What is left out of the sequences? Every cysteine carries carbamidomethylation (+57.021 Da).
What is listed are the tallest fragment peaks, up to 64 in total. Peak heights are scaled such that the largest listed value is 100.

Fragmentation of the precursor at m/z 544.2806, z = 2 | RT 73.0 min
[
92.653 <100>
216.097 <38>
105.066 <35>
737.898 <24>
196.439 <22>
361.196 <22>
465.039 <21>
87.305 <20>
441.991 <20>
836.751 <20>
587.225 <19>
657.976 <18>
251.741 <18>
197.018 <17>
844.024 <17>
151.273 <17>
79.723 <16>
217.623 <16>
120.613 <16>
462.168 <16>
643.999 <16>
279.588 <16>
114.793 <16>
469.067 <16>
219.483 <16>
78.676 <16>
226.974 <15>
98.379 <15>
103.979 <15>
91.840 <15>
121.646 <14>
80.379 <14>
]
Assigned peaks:
361.196: y_2
216.097: b_2
Peptide matches: {"SQLSVPDWR": "90%"}
Mods: none
Monoisotopic mass: 1086.5458 Da
Precursor error: +0.8 ppm
Intensity explained: 9%
Bond coverage: 2 of 8
Species: Sparus aurata
Precursor neutral mass: 1086.547 Da

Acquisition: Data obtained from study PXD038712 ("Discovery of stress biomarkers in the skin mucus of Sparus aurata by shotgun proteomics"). Organism: Sparus aurata. Conditions of this sample: material: skin mucus; treatment: hypoxia. Proteolysis was carried out with trypsin. Note that the instrument was Q Exactive.